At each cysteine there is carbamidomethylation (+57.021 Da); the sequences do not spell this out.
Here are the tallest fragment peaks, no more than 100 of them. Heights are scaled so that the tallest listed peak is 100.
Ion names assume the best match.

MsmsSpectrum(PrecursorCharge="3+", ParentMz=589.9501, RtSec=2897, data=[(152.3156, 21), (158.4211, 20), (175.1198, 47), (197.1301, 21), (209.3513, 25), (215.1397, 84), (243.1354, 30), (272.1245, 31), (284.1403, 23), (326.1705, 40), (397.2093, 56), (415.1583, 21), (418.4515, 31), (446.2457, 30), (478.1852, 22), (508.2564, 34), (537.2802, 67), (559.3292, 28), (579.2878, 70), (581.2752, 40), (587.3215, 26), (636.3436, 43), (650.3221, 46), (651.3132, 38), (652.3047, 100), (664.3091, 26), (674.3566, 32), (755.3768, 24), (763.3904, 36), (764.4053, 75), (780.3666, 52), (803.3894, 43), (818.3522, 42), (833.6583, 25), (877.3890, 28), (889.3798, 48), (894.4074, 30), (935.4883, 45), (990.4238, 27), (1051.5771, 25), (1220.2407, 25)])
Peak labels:
ion	m/z
y1	175.1198
y4	537.2802
y5	652.3047
y6	780.3666
y7	894.4074
b4	446.2457
b5	559.3292
b6	674.3566
y7-NH3	877.3890
ID: M(ox)KGLIDEANQDFTNR
Estimated confidence: confident
Modifications: oxidation on M1
Elemental formula: C73H118N22O27S
Mass error: +1.5 ppm
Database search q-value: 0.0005
Protein's organism: Mus musculus

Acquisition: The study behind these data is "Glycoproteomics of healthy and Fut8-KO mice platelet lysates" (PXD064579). Derived from Mus musculus. Experimental condition: material: platelet lysate; extract: HILIC glycopeptide enrichment of tryptic peptides. The digestion used trypsin. MS2 spectra: HCD, acquired on Orbitrap Exploris 480.